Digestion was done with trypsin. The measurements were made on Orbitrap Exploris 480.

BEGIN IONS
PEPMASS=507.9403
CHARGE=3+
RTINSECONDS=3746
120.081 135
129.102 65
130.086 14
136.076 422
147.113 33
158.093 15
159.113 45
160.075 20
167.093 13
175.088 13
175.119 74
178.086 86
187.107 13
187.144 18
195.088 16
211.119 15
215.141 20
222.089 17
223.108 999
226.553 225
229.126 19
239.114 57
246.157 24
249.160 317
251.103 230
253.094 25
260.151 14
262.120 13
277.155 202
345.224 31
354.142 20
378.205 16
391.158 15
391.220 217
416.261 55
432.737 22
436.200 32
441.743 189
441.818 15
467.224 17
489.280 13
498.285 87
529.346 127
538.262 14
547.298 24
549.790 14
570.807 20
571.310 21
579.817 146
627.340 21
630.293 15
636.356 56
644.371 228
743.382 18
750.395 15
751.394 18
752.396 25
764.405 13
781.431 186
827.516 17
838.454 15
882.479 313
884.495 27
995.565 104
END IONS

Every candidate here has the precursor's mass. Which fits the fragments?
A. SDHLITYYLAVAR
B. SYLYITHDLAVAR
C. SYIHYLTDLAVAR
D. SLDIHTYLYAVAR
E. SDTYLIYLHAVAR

Answer: B

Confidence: 99%
Marked peaks: 136.076 is immonium Y; 158.093 is y1-NH3; 175.119 is y1; 187.144 is internal-IT-CO; 211.119 is internal-TH-CO; 215.141 is internal-IT; 223.108 is a2; 239.114 is internal-TH; 246.157 is y2; 249.160 is internal-YL-CO; 251.103 is b2; 253.094 is internal-HD; 277.155 is internal-YL; 345.224 is y3; 354.142 is internal-THD; 378.205 is internal-YIT; 391.220 is y7^2+; 416.261 is y4; 432.737 is y8-H2O^2+; 441.743 is y8^2+; 467.224 is internal-ITHD; 489.280 is y9-H2O^2+; 498.285 is y9^2+; 529.346 is y5; 570.807 is y10-H2O^2+; 571.310 is y10-NH3^2+; 579.817 is y10^2+; 627.340 is y6-NH3; 636.356 is y11^2+; 644.371 is y6; 764.405 is y7-NH3; 781.431 is y7; 882.479 is y8; 995.565 is y9